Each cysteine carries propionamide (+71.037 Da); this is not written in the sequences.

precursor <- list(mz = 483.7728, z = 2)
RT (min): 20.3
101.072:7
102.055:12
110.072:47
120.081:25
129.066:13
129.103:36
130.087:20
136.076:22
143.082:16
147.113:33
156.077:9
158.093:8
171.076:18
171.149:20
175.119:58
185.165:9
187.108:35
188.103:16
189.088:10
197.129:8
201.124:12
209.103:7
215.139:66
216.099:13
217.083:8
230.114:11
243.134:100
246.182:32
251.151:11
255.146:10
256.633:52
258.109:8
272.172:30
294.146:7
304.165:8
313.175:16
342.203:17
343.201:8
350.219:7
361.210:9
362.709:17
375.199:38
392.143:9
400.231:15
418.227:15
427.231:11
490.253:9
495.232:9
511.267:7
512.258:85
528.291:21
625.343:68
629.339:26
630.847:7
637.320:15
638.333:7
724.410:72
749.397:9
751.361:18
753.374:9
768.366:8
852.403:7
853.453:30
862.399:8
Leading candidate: LEVLHAER
How sure: 0.75
Not ruled out: IEVLHAER (0.20)
I/L variants: identical fragment masses.
Explained peaks under the best match:
102.055: immonium E
110.072: immonium H
158.093: y1-NH3+
175.119: y1+
209.103: int HA
215.139: a2+
243.134: b2+
251.151: int LH
256.633: y4++
304.165: y2+
313.175: y5++
342.203: b3+
350.219: int VLH
362.709: y6++
375.199: y3+
418.227: y7-H2O++
427.231: y7++
495.232: y4-NH3+
512.258: y4+
625.343: y5+
724.410: y6+
853.453: y7+
Likely co-fragmented peptide: NTNFEDVK [z=2] - y1+ 147.113, b2+ 216.099, y2+ 246.182, y3+ 361.210, y4+ 490.253, y5+ 637.320, y6+ 751.361

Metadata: The enzyme used for digestion was trypsin. The spectra were recorded on Q Exactive.